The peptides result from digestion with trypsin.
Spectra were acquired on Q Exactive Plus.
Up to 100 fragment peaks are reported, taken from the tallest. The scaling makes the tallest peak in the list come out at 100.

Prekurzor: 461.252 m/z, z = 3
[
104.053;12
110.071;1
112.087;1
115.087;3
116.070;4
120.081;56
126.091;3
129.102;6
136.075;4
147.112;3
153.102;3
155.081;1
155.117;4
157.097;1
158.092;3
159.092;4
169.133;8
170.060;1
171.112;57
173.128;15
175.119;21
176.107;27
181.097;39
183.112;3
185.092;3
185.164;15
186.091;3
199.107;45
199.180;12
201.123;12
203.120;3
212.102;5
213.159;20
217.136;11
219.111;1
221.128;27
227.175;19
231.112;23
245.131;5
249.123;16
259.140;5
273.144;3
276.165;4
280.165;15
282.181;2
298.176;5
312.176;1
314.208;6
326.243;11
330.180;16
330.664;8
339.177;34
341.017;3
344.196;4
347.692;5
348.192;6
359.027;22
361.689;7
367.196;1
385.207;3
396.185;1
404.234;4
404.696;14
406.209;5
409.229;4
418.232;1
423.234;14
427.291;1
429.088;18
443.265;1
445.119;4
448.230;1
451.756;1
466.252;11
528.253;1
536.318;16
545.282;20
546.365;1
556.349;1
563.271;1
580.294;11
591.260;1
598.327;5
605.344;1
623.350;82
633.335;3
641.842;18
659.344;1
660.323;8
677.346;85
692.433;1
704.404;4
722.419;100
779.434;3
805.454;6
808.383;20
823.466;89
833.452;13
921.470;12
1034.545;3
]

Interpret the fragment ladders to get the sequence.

With m/z 461.252 and charge 3+, the precursor has a neutral mass of 1380.734 Da.

y series read C-terminus first; origin at water plus a proton (19.018):
y1 175.119: +156.101 = R
y2 312.176: +137.057 = H
y3 409.229: +97.053 = P
y4 466.252: +57.023 = G
y5 580.294: +114.042 = N
y6 677.346: +97.052 = P
y7 808.383: +131.037 = M
y8 921.470: +113.087 = L/I
y9 1034.545: +113.075 = L/I
Gap between the last y ion and the whole peptide (MH+): 347.20 = an unresolved gap

Stepping through the b ions from the N-terminus, beginning from a proton (1.007):
b2 249.123: +248.116 = perhaps F + T (order unknown)
b3 348.192: +99.069 = V

Reading, N- to C-terminus: [gap 248.116]VLLMPNGPHR (unresolved stretches are given as masses). Mass does not tell L from I, so L stands for either.

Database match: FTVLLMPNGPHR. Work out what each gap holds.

FT weighs 248.116, for the gap of 248.116.
Its calculated mass is 1380.734 Da, and the precursor gives 1380.734.

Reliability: 99%
Fragment ions: [(104.05, "imm(M)"), (110.07, "imm(H)"), (112.09, "imm(R-NH3)"), (120.08, "imm(F)"), (158.09, "y1-NH3+"), (175.12, "y1+"), (221.13, "a2+"), (231.11, "b2-H2O+"), (249.12, "b2+"), (312.18, "y2+"), (314.21, "internal-TVL"), (326.24, "internal-VLL"), (330.18, "b3-H2O+"), (330.66, "y6-NH3++"), (339.18, "y6++"), (348.19, "b3+"), (396.19, "y7-NH3++"), (404.70, "y7++"), (409.23, "y3+"), (427.29, "internal-TVLL"), (443.27, "b4-H2O+"), (466.25, "y4+"), (556.35, "b5-H2O+"), (563.27, "y5-NH3+"), (580.29, "y5+"), (660.32, "y6-NH3+"), (677.35, "y6+"), (808.38, "y7+"), (921.47, "y8+"), (1034.55, "y9+")]